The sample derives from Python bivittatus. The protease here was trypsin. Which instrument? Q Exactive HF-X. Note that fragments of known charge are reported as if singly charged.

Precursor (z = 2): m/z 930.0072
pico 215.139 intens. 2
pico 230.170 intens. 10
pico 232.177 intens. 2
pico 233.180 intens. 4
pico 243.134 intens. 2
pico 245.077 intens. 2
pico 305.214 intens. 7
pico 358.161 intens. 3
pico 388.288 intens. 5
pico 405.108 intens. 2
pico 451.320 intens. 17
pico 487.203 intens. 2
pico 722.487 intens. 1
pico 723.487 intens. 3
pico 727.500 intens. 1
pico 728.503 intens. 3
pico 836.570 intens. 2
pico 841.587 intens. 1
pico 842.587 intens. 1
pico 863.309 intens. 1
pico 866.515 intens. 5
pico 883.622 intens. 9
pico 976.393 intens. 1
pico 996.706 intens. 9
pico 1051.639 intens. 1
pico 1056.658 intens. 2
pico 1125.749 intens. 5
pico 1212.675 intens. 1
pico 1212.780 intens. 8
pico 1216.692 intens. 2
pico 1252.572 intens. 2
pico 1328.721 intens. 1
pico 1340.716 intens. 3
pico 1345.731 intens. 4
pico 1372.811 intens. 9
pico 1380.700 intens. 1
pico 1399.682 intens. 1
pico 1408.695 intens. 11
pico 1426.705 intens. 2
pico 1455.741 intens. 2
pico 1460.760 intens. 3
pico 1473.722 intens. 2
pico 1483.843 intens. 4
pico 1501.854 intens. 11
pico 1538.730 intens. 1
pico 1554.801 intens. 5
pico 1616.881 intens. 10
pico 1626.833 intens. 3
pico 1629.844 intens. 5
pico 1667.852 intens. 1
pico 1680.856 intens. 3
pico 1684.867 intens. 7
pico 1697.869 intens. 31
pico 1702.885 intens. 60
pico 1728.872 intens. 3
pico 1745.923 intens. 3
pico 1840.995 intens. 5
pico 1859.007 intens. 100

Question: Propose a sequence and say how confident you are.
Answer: LEDEC[Carbamidomethyl]SELK[TMTpro]K[TMTpro]
Confidence: almost certain, 99%

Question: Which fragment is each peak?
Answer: 215.139 = a(2); 243.134 = b(2); 305.214 = cleaved tag; 358.161 = b(3); 405.108 = int. DEC[Carbamidomethyl]; 451.320 = y(1); 487.203 = b(4); 863.309 = b(7); 883.622 = y(2); 976.393 = b(8); 996.706 = y(3); 1125.749 = y(4); 1212.780 = y(5); 1372.811 = y(6); 1380.700 = a(9); 1408.695 = b(9); 1483.843 = y(7)-H2O; 1501.854 = y(7); 1616.881 = y(8); 1745.923 = y(9); 1859.007 = prec